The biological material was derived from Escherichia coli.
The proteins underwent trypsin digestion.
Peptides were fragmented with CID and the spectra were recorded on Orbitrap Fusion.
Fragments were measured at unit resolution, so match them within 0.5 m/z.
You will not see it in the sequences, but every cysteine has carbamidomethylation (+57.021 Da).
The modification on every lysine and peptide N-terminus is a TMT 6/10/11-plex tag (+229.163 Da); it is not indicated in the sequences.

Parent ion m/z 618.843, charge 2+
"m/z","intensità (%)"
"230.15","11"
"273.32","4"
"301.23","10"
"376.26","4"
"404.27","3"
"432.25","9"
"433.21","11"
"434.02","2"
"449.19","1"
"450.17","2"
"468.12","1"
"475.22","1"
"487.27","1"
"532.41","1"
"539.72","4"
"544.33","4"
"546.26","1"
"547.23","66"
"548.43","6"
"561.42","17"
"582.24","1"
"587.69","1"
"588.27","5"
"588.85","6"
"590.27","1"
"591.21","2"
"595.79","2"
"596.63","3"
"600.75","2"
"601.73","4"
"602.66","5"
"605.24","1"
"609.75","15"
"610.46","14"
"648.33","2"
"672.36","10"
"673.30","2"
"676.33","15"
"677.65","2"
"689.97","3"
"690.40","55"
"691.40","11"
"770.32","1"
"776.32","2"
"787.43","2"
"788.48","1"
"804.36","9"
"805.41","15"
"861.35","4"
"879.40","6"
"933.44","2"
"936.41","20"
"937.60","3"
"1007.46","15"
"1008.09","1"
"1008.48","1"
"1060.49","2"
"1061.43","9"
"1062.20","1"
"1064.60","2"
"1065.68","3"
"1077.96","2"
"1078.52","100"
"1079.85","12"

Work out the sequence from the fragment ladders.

Precursor m/z 618.843, charge 2+, neutral mass 1235.671 Da.

y ions, from the C-terminus, starting at water plus a proton (19.018):
y1 376.26: +357.24 = K(+229.16)
y2 433.21: +56.95 = G
y3 561.42: +128.21 = Q
y4 690.40: +128.98 = E
y5 805.41: +115.01 = D
y6 936.41: +131.00 = M
Remaining mass between the last y ion and MH+: 300.27 = A with the terminal +229.16

The b-ion series, read from the N-terminus, with a start of 1.007 (one proton):
b1 301.23: +300.22 = A with the terminal +229.16
b2 432.25: +131.02 = M
b3 547.23: +114.98 = D
b4 676.33: +129.10 = E
b5 804.36: +128.03 = Q
b6 861.35: +56.99 = G
Delta mass, final b ion to full peptide (MH+ minus water): 357.32 = K(+229.16)

Calculated mass 1235.659 Da; matched peptide AMDEQGK.

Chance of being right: 0.99
What each peak is: y1+ (376.26), y2+ (433.21), y3+ (561.42), y4+ (690.40), y5+ (805.41), y6+ (936.41), b1+ (301.23), b2+ (432.25), b3+ (547.23), b4+ (676.33), b5+ (804.36), b6+ (861.35), y3-NH3+ (544.33), y4-H2O+ (672.36), a1+ (273.32), a2+ (404.27), precursor-H2O++ (609.75), y2+ 13C (434.02), y4-H2O+ 13C (673.30), y4+ 13C (691.40), y6+ 13C (937.60)